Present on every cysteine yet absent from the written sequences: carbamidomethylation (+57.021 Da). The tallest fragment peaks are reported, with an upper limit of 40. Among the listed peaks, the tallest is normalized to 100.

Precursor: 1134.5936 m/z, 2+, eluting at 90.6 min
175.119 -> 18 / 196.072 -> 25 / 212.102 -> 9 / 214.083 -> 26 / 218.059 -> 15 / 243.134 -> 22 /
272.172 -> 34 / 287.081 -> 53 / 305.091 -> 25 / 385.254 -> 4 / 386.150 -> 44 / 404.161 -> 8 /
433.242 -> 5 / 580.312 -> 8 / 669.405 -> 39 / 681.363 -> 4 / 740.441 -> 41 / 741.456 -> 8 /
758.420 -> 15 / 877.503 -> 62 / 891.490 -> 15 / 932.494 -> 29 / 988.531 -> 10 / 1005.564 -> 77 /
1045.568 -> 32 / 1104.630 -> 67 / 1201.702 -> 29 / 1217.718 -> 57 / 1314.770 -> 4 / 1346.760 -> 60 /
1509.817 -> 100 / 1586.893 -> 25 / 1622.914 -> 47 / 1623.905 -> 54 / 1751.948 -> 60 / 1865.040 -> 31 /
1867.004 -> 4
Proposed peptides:
1. GCSVIELYELVQHAGNILPR (prob. 0.99)
Modifications: only the fixed ones
Formula: C100H162N28O30S
Cleavages seen: 16 of 19
Order not fixed by the main ion series: G1-C2, G15-I17
Peak assignments: y1 175.119, b2 218.059, internal-IE 243.134, y2 272.172, b3-H2O 287.081, b3 305.091, y3 385.254, b4-H2O 386.150, b4 404.161, y6 669.405, y7 740.441, y8 877.503, y9-NH3 988.531, y9 1005.564, y10 1104.630, y11 1217.718, y12 1346.760, y13 1509.817, y14 1622.914, y14 isotope 1623.905, y15 1751.948, y16 1865.040

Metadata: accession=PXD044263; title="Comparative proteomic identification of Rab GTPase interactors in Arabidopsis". Derived from Arabidopsis thaliana. Sample details: strain: Col-0; material: roots; treatment: naphthyl acetic acid; dose: 5 µM; time: 3 days after treatment (17 days growth); medium: 0.3x Murashige and Skoog, 1% sucrose, liquid; extract: anti-GFP co-immunoprecipitation of crosslinked microsomes. Digestion enzyme: trypsin. Spectrometer: Q Exactive.